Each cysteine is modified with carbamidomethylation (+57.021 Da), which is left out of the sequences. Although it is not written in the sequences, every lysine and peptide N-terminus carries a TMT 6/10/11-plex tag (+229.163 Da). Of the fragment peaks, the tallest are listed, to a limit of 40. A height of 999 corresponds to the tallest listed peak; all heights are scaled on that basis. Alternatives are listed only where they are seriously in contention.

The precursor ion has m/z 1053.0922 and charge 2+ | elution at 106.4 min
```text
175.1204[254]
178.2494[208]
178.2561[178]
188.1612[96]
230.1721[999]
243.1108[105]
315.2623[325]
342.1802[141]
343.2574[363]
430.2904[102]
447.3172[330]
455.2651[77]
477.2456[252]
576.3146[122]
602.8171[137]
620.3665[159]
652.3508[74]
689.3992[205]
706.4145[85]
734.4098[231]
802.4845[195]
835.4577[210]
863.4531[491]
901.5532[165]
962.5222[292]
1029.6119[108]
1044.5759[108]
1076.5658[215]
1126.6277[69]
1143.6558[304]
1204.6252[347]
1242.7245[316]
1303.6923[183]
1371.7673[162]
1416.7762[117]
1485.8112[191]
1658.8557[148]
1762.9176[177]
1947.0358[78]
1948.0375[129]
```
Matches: {"LSW(+3.99)NEVNQVILVGGSTR": "high"}
Mods: oxidation to kynurenine on W3
Error: +10.4 ppm
Explained intensity: 85%
Bond coverage: 13 of 16
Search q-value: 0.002
Taxon: Desulfitobacterium hafniense
Explained peaks:
- y1 +R, 175.1204
- y5, 477.2456
- y6 +V, 576.3146
- y7 +L, 689.3992
- y8 +I, 802.4845
- y9 +V, 901.5532
- y10 +Q, 1029.6119
- y11 +N, 1143.6558
- y12 +V, 1242.7245
- y13 +E, 1371.7673
- y14 +N, 1485.8112
- y16 +SW(+3.99), 1762.9176
- b1 +L, 343.2574
- b2 +S, 430.2904
- b3 +W(+3.99), 620.3665
- b4 +N, 734.4098
- b5 +E, 863.4531
- b6 +V, 962.5222
- b7 +N, 1076.5658
- b8 +Q, 1204.6252
- b9 +V, 1303.6923
- b10 +I, 1416.7762
- y11-NH3, 1126.6277
- y15-NH3, 1658.8557
- a1, 315.2623
- a4, 706.4145
- a5, 835.4577
- precursor-NH3^2, 1044.5759
- internal NQ, 243.1108
- internal VNQ, 342.1802
- internal NQVI, 455.2651
- intact tag, 230.1721

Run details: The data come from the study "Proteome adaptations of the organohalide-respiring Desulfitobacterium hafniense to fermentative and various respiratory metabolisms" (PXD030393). The material is from Desulfitobacterium hafniense DCB-2. Sample conditions: strain: DCB-2; material: cells; extract: OFF-Gel peptide fraction; fraction: 05. Proteolysis was carried out with trypsin. Note that the data were acquired on Orbitrap Fusion Lumos with HCD fragmentation.